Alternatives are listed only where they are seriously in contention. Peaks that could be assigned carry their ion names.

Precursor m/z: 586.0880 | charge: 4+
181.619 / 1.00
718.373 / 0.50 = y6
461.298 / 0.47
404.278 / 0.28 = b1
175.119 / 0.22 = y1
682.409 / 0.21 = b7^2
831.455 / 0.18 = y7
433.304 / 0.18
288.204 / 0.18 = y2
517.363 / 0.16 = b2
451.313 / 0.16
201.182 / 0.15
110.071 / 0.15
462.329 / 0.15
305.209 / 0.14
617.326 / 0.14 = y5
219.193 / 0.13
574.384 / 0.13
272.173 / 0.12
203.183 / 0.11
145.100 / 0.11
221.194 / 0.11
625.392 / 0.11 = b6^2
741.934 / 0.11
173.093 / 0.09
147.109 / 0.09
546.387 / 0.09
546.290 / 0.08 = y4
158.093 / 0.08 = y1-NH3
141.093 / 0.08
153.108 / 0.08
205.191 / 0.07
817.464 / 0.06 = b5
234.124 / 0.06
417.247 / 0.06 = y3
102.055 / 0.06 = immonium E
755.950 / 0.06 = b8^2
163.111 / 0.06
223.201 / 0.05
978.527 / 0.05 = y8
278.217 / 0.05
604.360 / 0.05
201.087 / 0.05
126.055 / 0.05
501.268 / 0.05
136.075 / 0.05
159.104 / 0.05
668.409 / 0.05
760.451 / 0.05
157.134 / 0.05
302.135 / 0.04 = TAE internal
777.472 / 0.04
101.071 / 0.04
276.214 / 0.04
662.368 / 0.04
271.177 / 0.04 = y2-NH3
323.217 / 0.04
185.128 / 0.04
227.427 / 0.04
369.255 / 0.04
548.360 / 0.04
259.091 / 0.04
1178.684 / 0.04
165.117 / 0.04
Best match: [iTRAQ8plex]-VLAGD[Carbamidomethyl]K[iTRAQ8plex]NFITAEELR
Assignment confidence: 0.65
Other possibilities: nothing close

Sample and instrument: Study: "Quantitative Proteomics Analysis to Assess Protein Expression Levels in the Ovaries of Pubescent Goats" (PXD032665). The sample was prepared from Capra hircus. Recorded for this sample: strain: Anhui white goat; material: ovary; itraq mix: prepubertal and pubertal ovaries. Proteolysis: trypsin. Mass spectrometer: Q Exactive HF.